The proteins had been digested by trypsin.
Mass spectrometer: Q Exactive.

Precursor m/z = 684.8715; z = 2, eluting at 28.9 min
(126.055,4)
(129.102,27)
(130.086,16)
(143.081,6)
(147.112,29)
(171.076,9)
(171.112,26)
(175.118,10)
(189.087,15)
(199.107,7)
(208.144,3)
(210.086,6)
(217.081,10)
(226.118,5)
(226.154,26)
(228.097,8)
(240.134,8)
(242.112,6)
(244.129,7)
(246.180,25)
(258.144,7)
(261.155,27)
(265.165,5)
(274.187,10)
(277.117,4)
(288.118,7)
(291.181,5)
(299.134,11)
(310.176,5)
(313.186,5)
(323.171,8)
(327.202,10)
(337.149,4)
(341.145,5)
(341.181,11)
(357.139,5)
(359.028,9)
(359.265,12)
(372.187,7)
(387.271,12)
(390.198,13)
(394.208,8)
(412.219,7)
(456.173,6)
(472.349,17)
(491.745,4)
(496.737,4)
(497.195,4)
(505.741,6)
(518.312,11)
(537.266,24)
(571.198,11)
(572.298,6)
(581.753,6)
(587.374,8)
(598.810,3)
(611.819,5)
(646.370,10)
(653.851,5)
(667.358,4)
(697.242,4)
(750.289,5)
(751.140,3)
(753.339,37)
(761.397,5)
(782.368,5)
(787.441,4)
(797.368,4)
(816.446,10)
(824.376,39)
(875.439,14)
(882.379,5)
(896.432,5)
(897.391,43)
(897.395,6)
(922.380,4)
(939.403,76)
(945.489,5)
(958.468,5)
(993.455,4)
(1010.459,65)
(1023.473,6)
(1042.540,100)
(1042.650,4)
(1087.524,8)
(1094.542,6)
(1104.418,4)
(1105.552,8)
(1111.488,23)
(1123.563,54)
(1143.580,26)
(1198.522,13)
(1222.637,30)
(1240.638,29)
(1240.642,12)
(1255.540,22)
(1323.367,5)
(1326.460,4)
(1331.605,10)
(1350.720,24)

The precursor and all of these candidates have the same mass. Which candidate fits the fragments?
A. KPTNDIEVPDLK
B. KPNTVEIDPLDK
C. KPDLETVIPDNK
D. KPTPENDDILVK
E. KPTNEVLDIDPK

Candidate D.

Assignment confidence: very high, 99%
Annotation:
129.102  y1-H2O
130.086  y1-NH3
147.112  y1
208.144  b2-H2O
226.154  b2
246.180  y2
310.176  b3-NH3
327.202  b3
341.145  int. PEN
359.265  y3
456.173  int. PEND
472.349  y4
496.737  b9-H2O^2
505.741  b9^2
571.198  int. PENDD
572.298  y10^2
587.374  y5
611.819  b11^2
782.368  b7
816.446  y7
897.395  b8
945.489  y8
993.455  b9-NH3
1042.540  y9
1105.552  b10-H2O
1123.563  b10
1143.580  y10
1222.637  b11
1240.642  y11
Apparently also in the isolation window: LGSTADASEFENK/2 at m/z 684.82, with b2 171.112, b3 258.144, y2 261.155, y3 390.198, y4 537.266, y6 753.339, y7 824.376, y8 939.403, y10 1111.488, y11 1198.522, y12 1255.540